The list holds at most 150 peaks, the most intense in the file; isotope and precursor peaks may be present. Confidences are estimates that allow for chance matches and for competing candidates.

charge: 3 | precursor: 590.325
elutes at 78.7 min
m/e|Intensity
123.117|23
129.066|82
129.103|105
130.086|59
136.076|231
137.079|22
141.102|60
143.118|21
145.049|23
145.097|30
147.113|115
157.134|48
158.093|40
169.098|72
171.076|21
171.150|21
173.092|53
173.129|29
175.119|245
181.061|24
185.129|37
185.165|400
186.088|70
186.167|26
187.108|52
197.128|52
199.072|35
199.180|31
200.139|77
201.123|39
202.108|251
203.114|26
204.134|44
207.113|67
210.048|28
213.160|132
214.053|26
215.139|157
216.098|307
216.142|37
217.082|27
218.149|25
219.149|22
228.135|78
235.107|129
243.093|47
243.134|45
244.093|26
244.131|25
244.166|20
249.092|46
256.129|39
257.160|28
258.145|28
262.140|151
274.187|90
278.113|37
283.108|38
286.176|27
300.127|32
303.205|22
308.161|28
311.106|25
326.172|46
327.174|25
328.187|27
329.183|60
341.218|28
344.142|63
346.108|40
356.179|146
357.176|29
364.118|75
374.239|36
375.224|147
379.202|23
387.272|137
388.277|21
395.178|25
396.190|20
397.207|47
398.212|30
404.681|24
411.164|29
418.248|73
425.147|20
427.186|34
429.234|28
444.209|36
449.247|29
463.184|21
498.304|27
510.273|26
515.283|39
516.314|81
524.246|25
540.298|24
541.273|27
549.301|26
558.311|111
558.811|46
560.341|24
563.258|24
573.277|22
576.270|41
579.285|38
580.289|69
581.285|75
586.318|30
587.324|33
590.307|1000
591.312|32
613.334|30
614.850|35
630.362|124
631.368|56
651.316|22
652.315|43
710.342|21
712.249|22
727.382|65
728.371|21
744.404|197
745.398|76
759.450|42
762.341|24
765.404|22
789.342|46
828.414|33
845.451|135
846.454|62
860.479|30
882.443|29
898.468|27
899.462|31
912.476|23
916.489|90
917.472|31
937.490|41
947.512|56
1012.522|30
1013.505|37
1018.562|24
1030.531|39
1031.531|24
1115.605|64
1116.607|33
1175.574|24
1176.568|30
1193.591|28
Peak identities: 147.113: y1; 204.134: y2; 303.205: y3; 374.239: y4; 560.341: y5; 759.450: y8; 860.479: y9; 947.512: y10; 1018.562: y11; 1115.605: y12; 558.311: y12 2+; 614.850: y13 2+; 129.066: b2; 186.088: b3; 541.273: b6; 129.103: y1-H2O; 130.086: y1-NH3; 187.108: y2-NH3; 286.176: y3-NH3; 549.301: y12-H2O 2+; 411.164: b5-NH3; 524.246: b6-NH3; 158.093: a3; 558.811: y12 2+ isotope; 1116.607: y12 isotope
Ranking:
#1 GAGQNIIPASTGAAK(cm)AVGK [35%]

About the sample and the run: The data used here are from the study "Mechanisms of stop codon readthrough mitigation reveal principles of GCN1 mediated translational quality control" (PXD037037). Species listed for the study: Caenorhabditis elegans and Homo sapiens. Proteins were digested with trypsin. Measured on Q Exactive HF (HCD).